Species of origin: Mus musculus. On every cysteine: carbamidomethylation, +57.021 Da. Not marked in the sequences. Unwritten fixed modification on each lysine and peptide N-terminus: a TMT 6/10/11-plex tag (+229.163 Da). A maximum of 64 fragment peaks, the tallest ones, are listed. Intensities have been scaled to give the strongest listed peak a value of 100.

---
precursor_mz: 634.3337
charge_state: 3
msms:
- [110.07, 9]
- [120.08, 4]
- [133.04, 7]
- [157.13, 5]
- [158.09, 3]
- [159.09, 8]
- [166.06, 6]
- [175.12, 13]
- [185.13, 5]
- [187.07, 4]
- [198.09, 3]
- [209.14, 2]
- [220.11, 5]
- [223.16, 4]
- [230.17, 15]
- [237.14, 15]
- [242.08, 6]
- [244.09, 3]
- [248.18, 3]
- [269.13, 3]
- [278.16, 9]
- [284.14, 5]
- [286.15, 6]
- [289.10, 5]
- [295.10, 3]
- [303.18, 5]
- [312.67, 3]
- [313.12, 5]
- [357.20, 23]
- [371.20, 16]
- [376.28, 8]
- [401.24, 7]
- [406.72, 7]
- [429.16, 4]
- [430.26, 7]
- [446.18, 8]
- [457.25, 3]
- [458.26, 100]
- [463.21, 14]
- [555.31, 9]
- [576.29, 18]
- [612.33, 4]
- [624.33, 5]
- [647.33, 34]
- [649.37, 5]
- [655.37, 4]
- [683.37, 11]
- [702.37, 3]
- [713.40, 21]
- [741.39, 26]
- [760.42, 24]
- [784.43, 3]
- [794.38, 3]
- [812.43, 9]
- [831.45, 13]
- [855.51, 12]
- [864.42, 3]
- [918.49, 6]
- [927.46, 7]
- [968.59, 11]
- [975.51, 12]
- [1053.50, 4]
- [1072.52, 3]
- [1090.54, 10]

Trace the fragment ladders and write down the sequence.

From precursor m/z 634.3337 and charge 3+, the neutral mass comes to 1899.979 Da.

y ladder from the C-terminus, baseline water + proton = 19.018:
y1 175.12: +156.10 = R
y2 303.18: +128.06 = Q
y3 463.21: +160.03 = C(+57.02)
y4 576.29: +113.08 = L/I
y5 647.33: +71.04 = A
y6 760.42: +113.09 = L/I
y7 831.45: +71.03 = A
y8 918.49: +87.04 = S
y9 975.51: +57.02 = G
Delta mass, final y ion to intact peptide (MH+): 925.48 = an unassigned stretch

The b ions, taken from the N-terminus, build up from a proton (1.007):
b 401.24: +400.23 = possibly G + N, after taking off the terminal +229.16
b 458.26: +57.02 = G
b 555.31: +97.05 = P
b 741.39: +186.08 = W
b 812.43: +71.04 = A

Between the cleavages of b 812.43 and y 975.51, by the precursor mass: 114.05 = N

Putting the steps together: (400.23 Da)GPWANGSALALCQR. This is not a full sequence. L = Leu or Ile.

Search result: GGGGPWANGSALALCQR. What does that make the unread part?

400.23 Da is (+229.16)-GGG, whose residues add up to 400.227.
The peptide's calculated mass is 1899.958 Da.

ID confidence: probable
Assignments:
* 133.04 = immonium C(cam)
* 157.13 = int AL-CO
* 158.09 = y1-NH3+
* 159.09 = immonium W
* 175.12 = y1+
* 185.13 = int AL
* 230.17 = cleaved tag
* 269.13 = int GGGP
* 284.14 = int PW
* 286.15 = y2-NH3+
* 289.10 = int CQ
* 303.18 = y2+
* 401.24 = b3+
* 430.26 = a4+
* 446.18 = y3-NH3+
* 458.26 = b4+
* 463.21 = y3+
* 555.31 = b5+
* 576.29 = y4+
* 647.33 = y5+
* 713.40 = a6+
* 741.39 = b6+
* 760.42 = y6+
* 784.43 = a7+
* 812.43 = b7+
* 831.45 = y7+
* 918.49 = y8+
* 975.51 = y9+
* 1053.50 = b10-NH3+
* 1072.52 = y10-NH3+